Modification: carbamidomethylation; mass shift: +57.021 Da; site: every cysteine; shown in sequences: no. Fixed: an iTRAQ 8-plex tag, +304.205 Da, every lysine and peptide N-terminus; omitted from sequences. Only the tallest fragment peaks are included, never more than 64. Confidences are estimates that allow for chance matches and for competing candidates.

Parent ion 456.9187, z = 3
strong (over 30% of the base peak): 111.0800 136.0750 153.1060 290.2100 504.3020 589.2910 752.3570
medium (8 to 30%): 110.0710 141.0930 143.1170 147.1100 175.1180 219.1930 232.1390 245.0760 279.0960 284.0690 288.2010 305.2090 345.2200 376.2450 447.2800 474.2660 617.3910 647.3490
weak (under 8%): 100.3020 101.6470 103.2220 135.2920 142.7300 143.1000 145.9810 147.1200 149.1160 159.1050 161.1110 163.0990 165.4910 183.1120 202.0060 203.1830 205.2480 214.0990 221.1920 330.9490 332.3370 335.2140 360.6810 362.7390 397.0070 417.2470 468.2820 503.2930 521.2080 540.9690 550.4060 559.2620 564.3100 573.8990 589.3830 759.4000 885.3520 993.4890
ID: AAGLYDELGR
How sure: confident
Close rivals: none found
PTMs: only the fixed ones
Elemental formula: C53[13C]7H97N16[15N]O19
Calculated monoisotopic mass: 1367.7352 Da
Error: -0.7 ppm
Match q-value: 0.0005
Protein match: Alpha-soluble NSF attachment protein (SNAP, B7G602)
Position in protein: 191-200
Neutral mass: 1367.734 Da
Order not fixed by the main ion series: none
Assigned peaks:
immonium Y 136.0750
b3+ 504.3020
y5+ 589.2910
y6+ 752.3570
y4+ 474.2660
y1+ 175.1180
b1+ 376.2450
b2+ 447.2800
y3+ 345.2200
intact tag 305.2090
b4+ 617.3910
YD internal 279.0960
y2+ 232.1390
DE internal 245.0760
y9+ 993.4890

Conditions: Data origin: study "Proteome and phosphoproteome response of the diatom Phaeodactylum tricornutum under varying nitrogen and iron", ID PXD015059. Material from Phaeodactylum tricornutum was analysed. The proteins underwent trypsin digestion. Instrument: LTQ Orbitrap Velos.